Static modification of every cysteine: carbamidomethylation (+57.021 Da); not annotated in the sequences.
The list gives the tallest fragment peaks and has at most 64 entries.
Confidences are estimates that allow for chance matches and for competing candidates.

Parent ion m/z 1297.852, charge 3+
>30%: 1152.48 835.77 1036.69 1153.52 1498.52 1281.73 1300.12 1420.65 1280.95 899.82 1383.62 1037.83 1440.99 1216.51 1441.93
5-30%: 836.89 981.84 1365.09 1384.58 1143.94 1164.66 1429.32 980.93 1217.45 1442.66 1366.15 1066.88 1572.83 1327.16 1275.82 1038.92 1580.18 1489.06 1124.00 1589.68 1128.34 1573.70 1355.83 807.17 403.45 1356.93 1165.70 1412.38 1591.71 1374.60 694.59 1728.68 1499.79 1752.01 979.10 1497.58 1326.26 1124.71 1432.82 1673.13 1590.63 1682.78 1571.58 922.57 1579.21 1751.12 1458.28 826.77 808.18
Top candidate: GYGDNGGNYNNGGGYQGGGGNYQGGGGN[Deamidated]YQGGGGNYQGGGGR, probability 0.55; or GYGDNGGNYNNGGGYQGGGGN[Deamidated]YQGGGGNYQGGGGNYQGGGGR, probability 0.20; or GYGDNGGNYNNGGGYQGGGGNYQ[Deamidated]GGGGNYQGGGGNYQGGGGR, probability 0.15; or GYGDNGGNYNNGGGYQGGGGNYQGGGGNYQ[Deamidated]GGGGNYQGGGGR, probability 0.10
Too few site-determining ions to place the modification firmly.
Protein's organism: Arabidopsis thaliana; Precursor neutral mass: 3890.534 Da
Fragment assignments (top candidate):
1152.48: y26++
1036.69: y12
1383.62: y31++
1037.83: y12 isotope
1440.99: y32++
1216.51: y27++ or b27-H2O++
981.84: y21++
1164.66: y13
1442.66: y15 or b15-H2O
1124.00: y25++
403.45: y5
1165.70: y13 isotope
694.59: y7
1499.79: y16
1497.58: y33++
922.57: y10
1579.21: y34++

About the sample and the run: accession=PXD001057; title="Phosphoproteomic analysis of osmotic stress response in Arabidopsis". Derived from Arabidopsis thaliana. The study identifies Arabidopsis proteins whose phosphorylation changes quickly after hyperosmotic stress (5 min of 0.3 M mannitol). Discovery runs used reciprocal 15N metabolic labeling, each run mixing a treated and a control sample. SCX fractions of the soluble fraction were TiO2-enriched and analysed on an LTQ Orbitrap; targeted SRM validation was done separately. Sample conditions: strain: Columbia-0; genotype: wild type; time: 10 d growth, 5 min treatment; medium: modified Murashige and Skoog liquid medium with 1% sucrose; extract: soluble fraction, phosphopeptides enriched by TiO2; fraction: SCX fraction 7. Spectrometer: LTQ Orbitrap. Fragment m/z values are accurate only to about 0.5.